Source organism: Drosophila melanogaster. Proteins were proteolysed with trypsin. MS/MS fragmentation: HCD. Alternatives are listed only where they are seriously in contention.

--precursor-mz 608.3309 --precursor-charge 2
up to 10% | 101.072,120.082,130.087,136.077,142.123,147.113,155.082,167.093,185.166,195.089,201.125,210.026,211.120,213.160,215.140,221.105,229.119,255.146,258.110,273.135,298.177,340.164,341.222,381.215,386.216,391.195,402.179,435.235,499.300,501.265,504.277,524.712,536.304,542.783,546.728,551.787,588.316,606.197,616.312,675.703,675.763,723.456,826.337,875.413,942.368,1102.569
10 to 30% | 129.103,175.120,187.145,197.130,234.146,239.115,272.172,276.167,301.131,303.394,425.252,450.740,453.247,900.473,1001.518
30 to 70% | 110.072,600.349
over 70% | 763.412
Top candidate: ITTHYTLNPR - confident, 99%
Molecular formula: C54H86N16O16; Error: +5.3 ppm; Matched intensity: 68%; From protein: Electron transfer flavoprotein-ubiquinone oxidoreductase (Etf-QO, Q7JWF1); Order not shown by the fragments: none
Peak identities: 763.412 is y6, 600.349 is y5, 110.072 is Imm-H, 900.473 is y7, 239.115 is TH internal, 1001.518 is y8, 450.740 is y7^2+, 272.172 is y2, 187.145 is a2, 197.130 is b2-H2O, 301.131 is HY internal, 453.247 is b4, 425.252 is a4, 175.120 is y1, 273.135 is HY-CO internal, 211.120 is TH-CO internal, 499.300 is y4, 255.146 is y2-NH3, 501.265 is y8^2+, 588.316 is a5, 215.140 is b2, 402.179 is THY internal, 1102.569 is y9, 298.177 is b3-H2O, 386.216 is y3, 551.787 is y9^2+, 340.164 is TTH internal, 616.312 is b5, 542.783 is y9-H2O^2+, 221.105 is TH-H2O internal, 435.235 is b4-H2O, 136.077 is Imm-Y